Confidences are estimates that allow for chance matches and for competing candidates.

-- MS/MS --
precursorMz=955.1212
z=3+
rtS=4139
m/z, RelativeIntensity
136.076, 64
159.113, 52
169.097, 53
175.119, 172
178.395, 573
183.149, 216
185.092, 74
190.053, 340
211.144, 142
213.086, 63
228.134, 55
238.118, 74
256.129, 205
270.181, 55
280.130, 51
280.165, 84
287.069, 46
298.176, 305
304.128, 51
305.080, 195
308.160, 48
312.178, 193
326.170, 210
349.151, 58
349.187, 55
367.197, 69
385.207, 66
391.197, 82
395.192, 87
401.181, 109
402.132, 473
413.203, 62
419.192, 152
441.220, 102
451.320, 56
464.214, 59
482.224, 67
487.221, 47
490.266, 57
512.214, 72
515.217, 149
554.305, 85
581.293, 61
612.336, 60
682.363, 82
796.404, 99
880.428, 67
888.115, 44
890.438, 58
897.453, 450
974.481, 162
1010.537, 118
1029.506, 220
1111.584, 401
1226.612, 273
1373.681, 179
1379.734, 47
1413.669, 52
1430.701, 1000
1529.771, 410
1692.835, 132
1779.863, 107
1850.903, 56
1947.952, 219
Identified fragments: y1 +R at 175.119, y2 +H at 312.178, y3 +E at 441.220, y4 +I at 554.305, y5 +Q at 682.363, y6 +N at 796.404, y7 +T at 897.453, y8 +I at 1010.537, y9 +T at 1111.584, y10 +D at 1226.612, y11 +F at 1373.681, y12 +G at 1430.701, y13 +V at 1529.771, y14 +Y at 1692.835, y15 +S at 1779.863, y15^2 at 890.438, y16 +A at 1850.903, y17 +P at 1947.952, y17^2 at 974.481, b1 +[Acetyl]-M[Oxidation] at 190.053, b2 +D at 305.080, b3 +P at 402.132, b4 +L at 515.217, y7-NH3 at 880.428, y12-NH3 at 1413.669, y18-H2O^2 at 1029.506, b2-H2O at 287.069, a4 at 487.221, PA internal at 169.097, PL-CO internal at 183.149, DP-CO internal at 185.092, PL internal at 211.144, DP internal at 213.086, VQ internal at 228.134, PAS-H2O internal at 238.118, PAS internal at 256.129, PLS-H2O internal at 280.165, PLS internal at 298.176, DPL internal at 326.170, PLSS internal at 385.207, DPLS internal at 413.203, PASY internal at 419.192, PLSSVQ internal at 612.336, Y immonium at 136.076
Leading candidate: [Acetyl]-M[Oxidation]DPLSSVQPASYVGFDTITNQIEHR
ID confidence: 99%
PTMs: acetylation on the N-terminus and oxidation on M1 | Precursor error: -2.7 ppm | Bonds covered: 21 of 24 | Organism: Saccharomyces cerevisiae | Neutral mass: 2862.342 Da | Stretches of unproven order: S5-Q8

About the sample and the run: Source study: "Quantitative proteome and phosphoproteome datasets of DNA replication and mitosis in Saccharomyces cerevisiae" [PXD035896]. The biological source of the sample is Saccharomyces cerevisiae. Conditions of this sample: strain: W303; material: cells; genotype: wild type; medium: YEPD (yeast extract, peptone, glucose); method: TMT isobaric labelling. Proteins were subjected to digestion with trypsin. Fragmentation was carried out by HCD.